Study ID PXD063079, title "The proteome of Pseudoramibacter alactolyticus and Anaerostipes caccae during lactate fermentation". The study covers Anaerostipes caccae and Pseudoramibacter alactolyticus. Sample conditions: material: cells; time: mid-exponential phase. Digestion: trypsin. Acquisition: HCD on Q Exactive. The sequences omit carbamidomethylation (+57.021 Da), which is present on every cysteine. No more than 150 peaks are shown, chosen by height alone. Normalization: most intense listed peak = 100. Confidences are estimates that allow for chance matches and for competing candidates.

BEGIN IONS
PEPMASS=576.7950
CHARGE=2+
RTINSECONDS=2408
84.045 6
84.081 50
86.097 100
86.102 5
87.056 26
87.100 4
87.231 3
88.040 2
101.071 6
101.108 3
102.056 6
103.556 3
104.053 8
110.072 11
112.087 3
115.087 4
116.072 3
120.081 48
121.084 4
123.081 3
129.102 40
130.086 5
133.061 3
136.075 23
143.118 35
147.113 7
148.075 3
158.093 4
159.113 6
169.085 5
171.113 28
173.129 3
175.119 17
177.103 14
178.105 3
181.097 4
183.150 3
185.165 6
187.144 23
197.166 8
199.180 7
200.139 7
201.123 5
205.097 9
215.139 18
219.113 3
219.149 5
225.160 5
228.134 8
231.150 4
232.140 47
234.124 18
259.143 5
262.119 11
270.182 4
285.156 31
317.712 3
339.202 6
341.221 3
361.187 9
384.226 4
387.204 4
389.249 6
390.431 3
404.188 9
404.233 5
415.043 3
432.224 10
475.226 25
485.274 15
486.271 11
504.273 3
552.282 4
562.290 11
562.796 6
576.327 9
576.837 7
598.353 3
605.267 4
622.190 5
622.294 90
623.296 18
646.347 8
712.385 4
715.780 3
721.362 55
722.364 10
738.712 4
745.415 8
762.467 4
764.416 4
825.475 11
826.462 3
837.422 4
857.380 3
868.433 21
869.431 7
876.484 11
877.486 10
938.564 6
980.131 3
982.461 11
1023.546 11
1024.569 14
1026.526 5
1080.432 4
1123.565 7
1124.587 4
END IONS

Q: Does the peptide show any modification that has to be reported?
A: None to report.

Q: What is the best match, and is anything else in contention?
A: GLNFVFAGDGR
Estimated confidence: 99%
Alternative assignments: none close

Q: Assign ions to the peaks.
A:
| m/z | ion |
|---|---|
| 175.119 | y1 |
| 232.140 | y2 |
| 404.188 | y4 |
| 475.226 | y5 |
| 622.294 | y6 |
| 721.362 | y7 |
| 361.187 | y7++ |
| 868.433 | y8 |
| 171.113 | b2 |
| 285.156 | b3 |
| 432.224 | b4 |
| 158.093 | y1-NH3 |
| 605.267 | y6-NH3 |
| 143.118 | a2 |
| 200.139 | internal LN-CO |
| 219.113 | internal FA |
| 228.134 | internal LN |
| 234.124 | internal NF-CO |
| 262.119 | internal NF |
| 86.097 | imm L/I |
| 87.056 | imm N |
| 88.040 | imm D |
| 112.087 | imm R-NH3 |
| 120.081 | imm F |
| 87.100 | imm L/I iso1 |
| 121.084 | imm F iso1 |
| 623.296 | y6 iso1 |
| 722.364 | y7 iso1 |
| 869.431 | y8 iso1 |
Likely also present: GFLGVMPSGHVAADITR (3+), giving b2 205.097, y3 389.249, y6 646.347, y7 745.415, y10 1026.526